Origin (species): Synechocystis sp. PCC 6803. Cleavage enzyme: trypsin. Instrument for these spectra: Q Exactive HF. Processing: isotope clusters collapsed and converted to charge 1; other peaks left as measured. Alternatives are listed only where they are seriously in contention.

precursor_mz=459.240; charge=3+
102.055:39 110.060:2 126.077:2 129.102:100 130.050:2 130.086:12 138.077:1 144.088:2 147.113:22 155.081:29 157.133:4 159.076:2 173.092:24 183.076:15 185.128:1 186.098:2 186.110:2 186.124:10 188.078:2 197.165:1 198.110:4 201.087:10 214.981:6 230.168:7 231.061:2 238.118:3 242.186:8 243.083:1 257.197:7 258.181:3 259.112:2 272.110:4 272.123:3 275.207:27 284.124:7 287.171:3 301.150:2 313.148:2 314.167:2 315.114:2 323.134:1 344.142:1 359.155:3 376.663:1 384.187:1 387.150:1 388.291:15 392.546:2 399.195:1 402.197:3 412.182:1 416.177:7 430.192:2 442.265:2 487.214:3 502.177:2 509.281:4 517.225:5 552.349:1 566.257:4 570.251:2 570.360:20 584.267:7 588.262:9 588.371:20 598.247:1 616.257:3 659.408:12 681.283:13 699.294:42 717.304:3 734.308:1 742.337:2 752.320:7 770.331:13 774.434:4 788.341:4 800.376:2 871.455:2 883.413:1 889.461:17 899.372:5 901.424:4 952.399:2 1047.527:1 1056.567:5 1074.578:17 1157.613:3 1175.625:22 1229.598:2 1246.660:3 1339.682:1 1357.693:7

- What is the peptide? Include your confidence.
  EATGKDDAEAIKK, 99%

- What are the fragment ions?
  y1	147.113
y2	275.207
y3	388.291
y4^2	230.168
y5	588.371
y6	659.408
y7	774.434
y8	889.461
y9^2	509.281
y10	1074.578
y11	1175.625
y11^3	392.546
y12	1246.660
b2	201.087
b4	359.155
b7	717.304
b8	788.341
b12	1229.598
y1-18	129.102
y1-17	130.086
y2-18	257.197
y2-17	258.181
y5-18	570.360
y8-18	871.455
y10-18	1056.567
y11-18	1157.613
b2-18	183.076
b3-18	284.124
b6-18	584.267
b7-18	699.294
b8-18	770.331
b9-18	899.372
a1	102.055
a2	173.092
internal AI-28	157.133
internal TG	159.076
internal AI	185.128
internal GK	186.124
internal DD	231.061
internal IK	242.186
internal AEA	272.123
internal TGK	287.171
internal GKD	301.150
internal DAEA	387.150
internal TGKD	402.197
internal GKDD	416.177
internal KDDA	430.192
internal EAIK	442.265